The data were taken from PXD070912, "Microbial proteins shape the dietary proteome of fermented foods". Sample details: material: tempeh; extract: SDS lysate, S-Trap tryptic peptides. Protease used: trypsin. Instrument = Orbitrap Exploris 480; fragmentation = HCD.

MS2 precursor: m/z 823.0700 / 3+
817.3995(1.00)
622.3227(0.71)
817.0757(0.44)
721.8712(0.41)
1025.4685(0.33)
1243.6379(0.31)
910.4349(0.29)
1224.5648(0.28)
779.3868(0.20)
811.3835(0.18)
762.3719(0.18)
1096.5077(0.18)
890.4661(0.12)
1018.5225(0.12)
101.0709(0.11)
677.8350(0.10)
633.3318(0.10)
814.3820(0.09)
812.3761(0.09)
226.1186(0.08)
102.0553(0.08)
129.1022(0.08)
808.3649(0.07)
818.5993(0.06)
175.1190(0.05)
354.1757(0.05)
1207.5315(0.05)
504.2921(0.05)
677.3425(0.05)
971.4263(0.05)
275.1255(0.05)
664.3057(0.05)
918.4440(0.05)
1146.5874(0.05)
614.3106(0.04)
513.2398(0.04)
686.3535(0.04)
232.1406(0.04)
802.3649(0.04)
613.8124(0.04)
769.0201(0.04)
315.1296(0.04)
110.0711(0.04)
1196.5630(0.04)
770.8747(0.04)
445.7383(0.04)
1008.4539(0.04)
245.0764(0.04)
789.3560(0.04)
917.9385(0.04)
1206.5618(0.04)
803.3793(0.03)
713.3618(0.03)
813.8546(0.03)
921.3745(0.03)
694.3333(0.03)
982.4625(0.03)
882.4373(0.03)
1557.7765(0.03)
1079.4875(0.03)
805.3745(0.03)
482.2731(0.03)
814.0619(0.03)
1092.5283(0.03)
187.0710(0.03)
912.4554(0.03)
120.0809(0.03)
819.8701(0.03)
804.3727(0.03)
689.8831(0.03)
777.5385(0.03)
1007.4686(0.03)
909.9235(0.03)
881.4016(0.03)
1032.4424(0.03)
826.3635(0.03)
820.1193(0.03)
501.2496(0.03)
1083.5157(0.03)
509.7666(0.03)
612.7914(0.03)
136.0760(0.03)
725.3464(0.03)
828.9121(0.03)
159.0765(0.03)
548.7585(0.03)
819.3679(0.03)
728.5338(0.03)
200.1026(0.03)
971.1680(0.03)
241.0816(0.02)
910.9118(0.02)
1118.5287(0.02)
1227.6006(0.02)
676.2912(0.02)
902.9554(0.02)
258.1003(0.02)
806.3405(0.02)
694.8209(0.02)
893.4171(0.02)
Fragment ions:
175.1190 → y_1+ +R
232.1406 → y_2+ +G
504.2921 → y_5+ +GSK
633.3318 → y_6+ +E
762.3719 → y_7+ +E
890.4661 → y_8+ +K
445.7383 → y_8++
1018.5225 → y_9+ +Q
509.7666 → y_9++
1146.5874 → y_10+ +Q
1243.6379 → y_11+ +P
622.3227 → y_11++
686.3535 → y_12++ +Q
721.8712 → y_13++ +A
1557.7765 → y_14+ +D
779.3868 → y_14++
828.9121 → y_15++ +V
501.2496 → b_4+
664.3057 → b_5+ +Y
811.3835 → b_6+ +F
910.4349 → b_7+ +V
1025.4685 → b_8+ +D
513.2398 → b_8++
1096.5077 → b_9+ +A
548.7585 → b_9++
1224.5648 → b_10+ +Q
612.7914 → b_10++
725.3464 → b_12++ +PQ
917.9385 → b_15++ +QKE
982.4625 → b_16++ +E
1118.5287 → b_19++ +GSK
613.8124 → y_11-NH3++
677.3425 → y_12-H2O++
677.8350 → y_12-NH3++
713.3618 → y_13-NH3++
770.8747 → y_14-NH3++
1083.5157 → y_19-NH3++
893.4171 → b_7-NH3+
1007.4686 → b_8-H2O+
1008.4539 → b_8-NH3+
1079.4875 → b_9-NH3+
1206.5618 → b_10-H2O+
1207.5315 → b_10-NH3+
101.0709 → a_1+
1196.5630 → a_10+
817.0757 → prec-H2O+++
817.3995 → prec-NH3+++
159.0765 → int DA-CO
187.0710 → int DA
200.1026 → int AQ
226.1186 → int QP
315.1296 → int DAQ
354.1757 → int QPQ
482.2731 → int PQQK
102.0553 → immonium E
120.0809 → immonium F
136.0760 → immonium Y
614.3106 → y_11-NH3++ 13C
918.4440 → b_15++ 13C
What it could be:
1. QRESYFVDAQPQQKEEGSKGR [0.99]
Theoretical neutral mass: 2466.1888 Da
Explained intensity: 82%
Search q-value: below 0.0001
Observed mass: 2466.188 Da
Stretches of unproven order: Q1-S4, G17-K19